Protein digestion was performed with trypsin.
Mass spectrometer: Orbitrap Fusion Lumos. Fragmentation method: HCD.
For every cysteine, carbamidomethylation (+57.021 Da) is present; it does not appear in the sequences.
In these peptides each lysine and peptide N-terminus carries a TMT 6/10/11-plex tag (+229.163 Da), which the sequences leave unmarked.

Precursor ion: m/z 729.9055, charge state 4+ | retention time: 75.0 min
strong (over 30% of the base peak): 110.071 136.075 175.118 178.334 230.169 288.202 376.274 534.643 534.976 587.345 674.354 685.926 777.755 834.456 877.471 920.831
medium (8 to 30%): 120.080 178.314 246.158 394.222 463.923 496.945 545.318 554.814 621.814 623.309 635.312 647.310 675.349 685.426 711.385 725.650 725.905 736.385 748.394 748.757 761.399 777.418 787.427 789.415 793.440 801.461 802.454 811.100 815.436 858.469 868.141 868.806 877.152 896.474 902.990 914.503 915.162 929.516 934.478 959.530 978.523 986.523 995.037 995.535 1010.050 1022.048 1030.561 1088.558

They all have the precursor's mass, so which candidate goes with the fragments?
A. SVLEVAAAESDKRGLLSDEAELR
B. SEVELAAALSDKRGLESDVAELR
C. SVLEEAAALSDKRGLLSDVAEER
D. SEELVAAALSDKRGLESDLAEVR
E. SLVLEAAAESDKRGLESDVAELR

(B)

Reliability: 0.99
Fragment matches:
175.118 y1
230.169 cleaved tag
288.202 y2
534.643 y12 3+
534.976 y12 3+ 13C
545.318 b3
587.345 y5
674.354 b4
725.650 p-NH3 4+
725.905 p-NH3 4+ 13C
777.418 b18 3+
777.755 b18 3+ 13C
787.427 b5
789.415 y7
801.461 y12 2+
858.469 b6
877.152 b21 3+
929.516 b7
1088.558 y10